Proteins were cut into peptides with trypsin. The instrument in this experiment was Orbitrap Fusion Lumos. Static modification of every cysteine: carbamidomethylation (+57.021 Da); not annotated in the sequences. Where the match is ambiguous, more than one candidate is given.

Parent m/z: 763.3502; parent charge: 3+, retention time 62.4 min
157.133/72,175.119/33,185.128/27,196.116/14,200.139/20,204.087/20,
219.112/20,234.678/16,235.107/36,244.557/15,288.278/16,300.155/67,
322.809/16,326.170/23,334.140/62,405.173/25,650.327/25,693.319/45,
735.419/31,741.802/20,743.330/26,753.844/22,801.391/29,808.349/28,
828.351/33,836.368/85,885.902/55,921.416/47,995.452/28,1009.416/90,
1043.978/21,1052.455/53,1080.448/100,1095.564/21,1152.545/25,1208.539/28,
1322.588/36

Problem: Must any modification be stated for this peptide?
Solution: No, none.

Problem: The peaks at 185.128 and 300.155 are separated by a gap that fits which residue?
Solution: Gap 115.027: aspartate (D), residue mass 115.027.

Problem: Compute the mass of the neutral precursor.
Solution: Result 2287.029 Da; calc: (m/z − 1.00728) × 3.

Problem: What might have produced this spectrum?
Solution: ALDFAVGEYNKASNDMYHSR
Probability correct: 99%
Competing matches: none close

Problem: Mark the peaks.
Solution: 157.13 is a2, 175.12 is y1, 185.13 is b2, 200.14 is int(KA), 219.11 is int(FA), 300.16 is b3, 334.14 is int(DFA), 693.32 is y5, 743.33 is y12 2+, 808.35 is y6, 836.37 is y14 2+, 885.90 is y15 2+, 921.42 is y16 2+, 1009.42 is y8, 1052.46 is y18 2+, 1080.45 is y9, 1208.54 is y10, 1322.59 is y11

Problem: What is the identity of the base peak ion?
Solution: It is y9 at m/z 1080.448: the last 9 residues (ASNDMYHSR), charge 1+.

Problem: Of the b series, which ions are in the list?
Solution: b2 and b3.

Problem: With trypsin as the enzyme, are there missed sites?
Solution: 1 left uncut: after K11.